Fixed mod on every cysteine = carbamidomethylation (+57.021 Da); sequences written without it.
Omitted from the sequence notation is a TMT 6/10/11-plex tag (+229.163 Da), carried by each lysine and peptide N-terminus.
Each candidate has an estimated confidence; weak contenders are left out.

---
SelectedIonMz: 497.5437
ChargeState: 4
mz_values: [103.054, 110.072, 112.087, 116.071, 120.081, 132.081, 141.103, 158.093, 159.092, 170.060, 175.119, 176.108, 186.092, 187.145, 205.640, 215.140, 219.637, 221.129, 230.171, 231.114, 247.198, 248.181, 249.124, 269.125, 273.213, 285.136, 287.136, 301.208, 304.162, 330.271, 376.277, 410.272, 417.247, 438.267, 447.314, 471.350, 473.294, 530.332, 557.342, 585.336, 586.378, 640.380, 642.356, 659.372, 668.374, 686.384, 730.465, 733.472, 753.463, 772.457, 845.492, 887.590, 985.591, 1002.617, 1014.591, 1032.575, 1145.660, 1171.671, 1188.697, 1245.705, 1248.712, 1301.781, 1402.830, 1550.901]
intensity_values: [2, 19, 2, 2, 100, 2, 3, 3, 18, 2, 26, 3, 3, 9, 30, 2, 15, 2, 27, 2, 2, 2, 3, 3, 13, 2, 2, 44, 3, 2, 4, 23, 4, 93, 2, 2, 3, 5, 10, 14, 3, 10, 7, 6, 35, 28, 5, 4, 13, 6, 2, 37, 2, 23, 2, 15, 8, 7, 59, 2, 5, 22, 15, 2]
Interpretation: AHFTIWDKLLER - firm
PTMs: only the fixed ones
Calculated monoisotopic mass: 1986.1457 Da
Bonds covered: 11 of 11
Organism: Homo sapiens
Neutral mass: 1986.146 Da
Order not fixed by the main ion series: none
Peak assignments:
- 175.119: y1
- 304.162: y2
- 417.247: y3
- 530.332: y4
- 887.590: y5
- 1002.617: y6
- 1188.697: y7
- 1301.781: y8
- 1402.830: y9
- 301.208: b1
- 438.267: b2
- 219.637: b2 2+
- 585.336: b3
- 686.384: b4
- 158.093: y1-NH3
- 287.136: y2-NH3
- 985.591: y6-NH3
- 1171.671: y7-NH3
- 668.374: b4-H2O
- 273.213: a1
- 410.272: a2
- 557.342: a3
- 187.145: internal TI-CO
- 215.140: internal TI
- 221.129: internal FT-CO
- 231.114: internal FT-H2O
- 249.124: internal FT
- 285.136: internal HF
- 471.350: internal KL
- 473.294: internal DK
- 586.378: internal DKL
- 659.372: internal WDK
- 772.457: internal IWDK
- 110.072: Imm-H
- 112.087: Imm-R-NH3
- 120.081: Imm-F
- 159.092: Imm-W
- 230.171: whole tag

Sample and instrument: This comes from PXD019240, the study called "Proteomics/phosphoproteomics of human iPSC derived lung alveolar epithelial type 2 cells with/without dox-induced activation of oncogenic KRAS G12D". Sample source (organism): Homo sapiens. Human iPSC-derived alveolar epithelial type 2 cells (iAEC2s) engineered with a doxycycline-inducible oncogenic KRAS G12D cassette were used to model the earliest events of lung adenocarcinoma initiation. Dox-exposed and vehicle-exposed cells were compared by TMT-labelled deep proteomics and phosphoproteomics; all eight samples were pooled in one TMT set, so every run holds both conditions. Experimental condition: strain: iPSC line with NKX2-1 GFP and SFTPC tdTomato reporters; material: iPSC-derived alveolar epithelial type 2 cells; genotype: doxycycline-inducible KRAS G12D in AAVS1; extract: whole proteome; tmt mix: doxycycline vs vehicle. Proteolysis: trypsin. Measurements were performed with Q Exactive HF-X as the instrument. The software merged each recognised isotope cluster into one peak at charge 1.